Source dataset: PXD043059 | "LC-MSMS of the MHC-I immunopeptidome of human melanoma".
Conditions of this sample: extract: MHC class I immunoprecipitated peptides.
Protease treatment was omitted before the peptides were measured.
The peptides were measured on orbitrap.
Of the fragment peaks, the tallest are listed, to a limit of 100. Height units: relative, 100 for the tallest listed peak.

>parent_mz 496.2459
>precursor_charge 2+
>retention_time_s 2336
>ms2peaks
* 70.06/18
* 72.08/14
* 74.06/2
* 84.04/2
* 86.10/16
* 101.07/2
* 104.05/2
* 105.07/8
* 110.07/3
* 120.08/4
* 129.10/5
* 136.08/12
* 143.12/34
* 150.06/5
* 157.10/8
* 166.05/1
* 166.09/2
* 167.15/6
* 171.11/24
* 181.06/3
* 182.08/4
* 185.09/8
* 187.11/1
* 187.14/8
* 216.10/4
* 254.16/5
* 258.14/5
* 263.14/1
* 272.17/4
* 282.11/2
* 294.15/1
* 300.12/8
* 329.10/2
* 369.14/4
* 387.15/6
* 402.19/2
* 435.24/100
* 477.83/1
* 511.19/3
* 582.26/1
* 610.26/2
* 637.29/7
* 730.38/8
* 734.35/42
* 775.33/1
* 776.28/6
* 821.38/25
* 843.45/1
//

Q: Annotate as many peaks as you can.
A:
y(1): 182.08
y(3): 435.24
y(5): 637.29
y(6): 734.35
y(7): 821.38
b(2): 171.11
b(3): 258.14
y(7)-H2O^2: 402.19
a(2): 143.12
int SP-CO: 157.10
int SP: 185.09
int VS: 187.11
int PR: 254.16
int PSD-H2O: 282.11
int PSD: 300.12
int SPSD: 387.15
imm P: 70.06
imm V: 72.08
imm Y: 136.08

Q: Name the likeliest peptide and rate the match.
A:
  AVSPSDPRY: confident

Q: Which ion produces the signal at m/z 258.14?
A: m/z 258.14, ion b(3), the first 3 residues (AVS), charge 1+.

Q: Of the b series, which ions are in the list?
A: b2 and b3.